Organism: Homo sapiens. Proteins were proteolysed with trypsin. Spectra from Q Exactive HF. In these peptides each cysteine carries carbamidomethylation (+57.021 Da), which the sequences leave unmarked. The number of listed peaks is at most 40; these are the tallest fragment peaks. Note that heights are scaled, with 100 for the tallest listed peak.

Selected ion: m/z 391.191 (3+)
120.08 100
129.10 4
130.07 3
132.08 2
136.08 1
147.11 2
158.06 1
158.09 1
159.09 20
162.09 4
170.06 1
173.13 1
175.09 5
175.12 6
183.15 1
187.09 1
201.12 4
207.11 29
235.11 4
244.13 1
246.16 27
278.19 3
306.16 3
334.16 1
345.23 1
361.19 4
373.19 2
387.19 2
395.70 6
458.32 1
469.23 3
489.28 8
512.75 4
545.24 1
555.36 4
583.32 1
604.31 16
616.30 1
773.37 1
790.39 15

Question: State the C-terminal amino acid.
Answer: That is arginine (R).

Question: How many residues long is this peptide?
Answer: Number of residues: 9.

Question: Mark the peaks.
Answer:
175.12: y_1+
246.16: y_2+
361.19: y_3+
489.28: y_4+
604.31: y_5+
790.39: y_6+
395.70: y_6++
469.23: y_7++
512.75: y_8++
235.11: b_2+
158.09: y_1-NH3+
773.37: y_6-NH3+
387.19: y_6-NH3++
207.11: a_2+
244.13: internal DK
306.16: internal FW-CO
334.16: internal FW
545.24: internal WDKD
120.08: F immonium
159.09: W immonium

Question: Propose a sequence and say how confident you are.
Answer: FSFWDKDAR
Posterior probability: 99%

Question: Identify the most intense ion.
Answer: The peak at m/z 120.08 belongs to F immonium, i.e. the immonium ion of phenylalanine.